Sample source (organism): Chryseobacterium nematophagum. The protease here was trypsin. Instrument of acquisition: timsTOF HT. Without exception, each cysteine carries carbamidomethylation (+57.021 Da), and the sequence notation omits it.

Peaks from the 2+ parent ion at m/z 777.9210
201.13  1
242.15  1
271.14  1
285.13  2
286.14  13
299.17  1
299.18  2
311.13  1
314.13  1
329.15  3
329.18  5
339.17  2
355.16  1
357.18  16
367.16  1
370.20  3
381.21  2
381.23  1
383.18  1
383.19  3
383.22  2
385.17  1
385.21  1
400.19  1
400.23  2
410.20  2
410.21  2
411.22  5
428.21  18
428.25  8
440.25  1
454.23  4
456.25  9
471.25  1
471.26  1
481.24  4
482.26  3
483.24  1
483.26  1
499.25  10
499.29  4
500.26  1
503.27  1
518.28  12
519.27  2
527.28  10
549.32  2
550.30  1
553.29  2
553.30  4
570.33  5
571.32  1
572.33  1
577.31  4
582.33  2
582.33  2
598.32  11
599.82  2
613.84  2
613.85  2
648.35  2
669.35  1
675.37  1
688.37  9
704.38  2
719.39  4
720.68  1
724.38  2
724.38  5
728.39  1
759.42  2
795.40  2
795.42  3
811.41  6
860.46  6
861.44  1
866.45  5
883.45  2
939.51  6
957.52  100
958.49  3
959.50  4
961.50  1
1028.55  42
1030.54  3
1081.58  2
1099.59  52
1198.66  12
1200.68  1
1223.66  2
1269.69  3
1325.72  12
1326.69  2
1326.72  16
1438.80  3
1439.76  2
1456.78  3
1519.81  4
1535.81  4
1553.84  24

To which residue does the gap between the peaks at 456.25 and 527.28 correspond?
They sit 71.03 apart, and that matches alanine (A) (residue mass 71.04).

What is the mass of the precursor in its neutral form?
(m/z − 1.00728) × 2 = 1553.827 Da.

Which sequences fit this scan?
VEGAVAAPTAGLHFSK
Probability: 0.99
Other contenders: n/a

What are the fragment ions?
201.13 a2, 285.13 HF internal, 286.14 b3, 339.17 b4-H2O, 357.18 b4, 381.21 y3, 428.25 a5, 440.25 PTAGL internal, 456.25 b5, 499.29 a6, 500.26 y4-H2O, 518.28 y4, 527.28 b6, 550.30 y11++, 570.33 a7, 577.31 PTAGLH internal, 598.32 b7, 688.37 y6, 719.39 y15-H2O++, 728.39 y15++, 759.42 y7, 860.46 y8, 939.51 y9-H2O, 957.52 y9, 1028.55 y10, 1081.58 y11-H2O, 1099.59 y11, 1198.66 y12, 1269.69 y13, 1326.72 y14

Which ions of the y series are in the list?
y3, y4, y6, y7, y8, y9, y10, y11, y12, y13, y14 and y15.

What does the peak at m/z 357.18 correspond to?
The signal at m/z 357.18 is annotated b4: the first 4 residues (VEGA), charge 1+.

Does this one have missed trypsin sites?
No, none.